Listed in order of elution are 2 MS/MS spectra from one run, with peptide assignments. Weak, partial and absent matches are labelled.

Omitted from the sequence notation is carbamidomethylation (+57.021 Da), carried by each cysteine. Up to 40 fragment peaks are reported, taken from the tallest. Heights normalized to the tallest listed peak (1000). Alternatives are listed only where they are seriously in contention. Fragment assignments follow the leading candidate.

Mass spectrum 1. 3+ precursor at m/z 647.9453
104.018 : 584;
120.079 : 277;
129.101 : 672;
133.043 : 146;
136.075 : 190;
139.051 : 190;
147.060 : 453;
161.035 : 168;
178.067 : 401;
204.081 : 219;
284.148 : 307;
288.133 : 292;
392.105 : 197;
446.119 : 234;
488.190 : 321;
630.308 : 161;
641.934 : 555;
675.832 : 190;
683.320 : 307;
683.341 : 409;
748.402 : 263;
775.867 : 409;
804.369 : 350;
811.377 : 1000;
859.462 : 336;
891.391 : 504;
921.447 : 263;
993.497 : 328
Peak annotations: 921.447 y8; 775.867 y14^2; 811.377 y15^2 +A; 891.391 y16^2 +C; 392.105 b3 +CCA; 129.101 y1-18; 133.043 a1; 641.934 precursor-18^3; 120.079 F immonium
Likeliest peptide: CCAADDKEACFAVE(+14.02)GPK
ID confidence: 30%

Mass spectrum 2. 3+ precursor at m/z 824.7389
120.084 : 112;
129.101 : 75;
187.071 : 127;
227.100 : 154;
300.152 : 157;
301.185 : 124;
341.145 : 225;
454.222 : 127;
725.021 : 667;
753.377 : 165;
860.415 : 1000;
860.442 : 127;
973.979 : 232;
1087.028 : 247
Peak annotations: 860.415 y15^2; 973.979 y17^2 +NL; 1087.028 y19^2 +PE; 725.021 y19^3; 187.071 b2 +DA; 300.152 b3 +I; 753.377 b7; 129.101 y1-18; 341.145 int PEN
Likeliest peptide: DAIPENLPPLTADFAEDKD(+14.02)VCK
ID confidence: 10%
Alternative assignments: DAIPENLPPLTADFAED(+14.02)KDVCK (prob. 10%); DAIPENLPPLTADFAE(+14.02)DKDVCK (prob. 10%); DAIPENLPPLTAD(+14.02)FAEDKDVCK (prob. 10%)
These differ only in where the modification sits.

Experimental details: Sample origin: Homo sapiens. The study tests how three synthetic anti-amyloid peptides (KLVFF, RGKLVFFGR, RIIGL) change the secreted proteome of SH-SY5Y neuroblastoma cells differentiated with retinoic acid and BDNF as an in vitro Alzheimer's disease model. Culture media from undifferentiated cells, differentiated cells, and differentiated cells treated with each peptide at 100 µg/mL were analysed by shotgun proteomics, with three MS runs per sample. Culture medium proteins acetone-precipitated, reduced (DTT), alkylated (iodoacetamide), trypsin digested; nanoLC (Ultimate3000) coupled to ZenoTOF 7600, DDA top 50, MaxQuant label-free quantification. Sample details: strain: SH-SY5Y; material: culture medium (secretome); treatment: none; medium: DMEM with 10% FBS; method: nanoLC ZenoTOF 7600 DDA. Peptides were produced with trypsin as the protease. Frag. method: HCD.